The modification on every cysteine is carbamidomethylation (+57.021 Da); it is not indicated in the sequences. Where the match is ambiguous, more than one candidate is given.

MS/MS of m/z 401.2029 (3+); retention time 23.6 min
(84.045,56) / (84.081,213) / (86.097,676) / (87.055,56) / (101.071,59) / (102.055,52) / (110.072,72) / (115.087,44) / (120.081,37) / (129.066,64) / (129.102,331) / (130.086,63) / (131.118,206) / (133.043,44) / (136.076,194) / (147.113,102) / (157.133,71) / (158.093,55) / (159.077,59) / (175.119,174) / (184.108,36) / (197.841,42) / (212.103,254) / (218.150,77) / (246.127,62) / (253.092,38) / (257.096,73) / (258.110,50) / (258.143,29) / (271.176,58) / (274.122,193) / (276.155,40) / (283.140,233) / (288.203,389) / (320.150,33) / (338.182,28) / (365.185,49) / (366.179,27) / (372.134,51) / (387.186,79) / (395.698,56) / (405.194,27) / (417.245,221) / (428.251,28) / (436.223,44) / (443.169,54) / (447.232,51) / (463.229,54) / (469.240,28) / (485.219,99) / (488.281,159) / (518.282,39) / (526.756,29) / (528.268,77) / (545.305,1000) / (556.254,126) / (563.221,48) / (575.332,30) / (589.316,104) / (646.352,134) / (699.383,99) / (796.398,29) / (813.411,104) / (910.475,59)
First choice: LCPNATGAELR [90%]
Molecular formula: C49H84N16O17S | Matched intensity: 64% | Bonds covered: 8 of 10 | Source protein: 26S proteasome regulatory subunit 7 homolog (SMACR_00604, A0A8S8ZNW1) | Position in protein: 382-392 | Order taken from the database: L1-C2, P3-N4
Interpreted peaks: 84.045: imm. E-H2O, 86.097: imm. L/I, 87.055: imm. N, 101.071: internal-GA-CO, 102.055: imm. E, 129.066: internal-GA, 133.043: imm. C(cam), 158.093: y1-NH3, 159.077: internal-TG, 175.119: y1, 184.108: internal-PN-CO, 212.103: internal-PN, 246.127: a2, 258.110: internal-GAE, 271.176: y2-NH3, 274.122: b2, 283.140: internal-PNA, 288.203: y2, 372.134: internal-CPN, 417.245: y3, 443.169: internal-CPNA, 485.219: b4, 488.281: y4, 545.305: y5, 556.254: b5, 646.352: y6, 699.383: y7-H2O, 910.475: y9-H2O

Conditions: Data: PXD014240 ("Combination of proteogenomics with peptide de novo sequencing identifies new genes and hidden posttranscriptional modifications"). The analysed material came from Sordaria macrospora. Sample conditions: strain: R19027 (wild type); genotype: wild type; genome: PRJNA391581; material: mycelium; time: 7 days; medium: BMM liquid medium; method: trypsin digestion, pH 8. Digested with trypsin.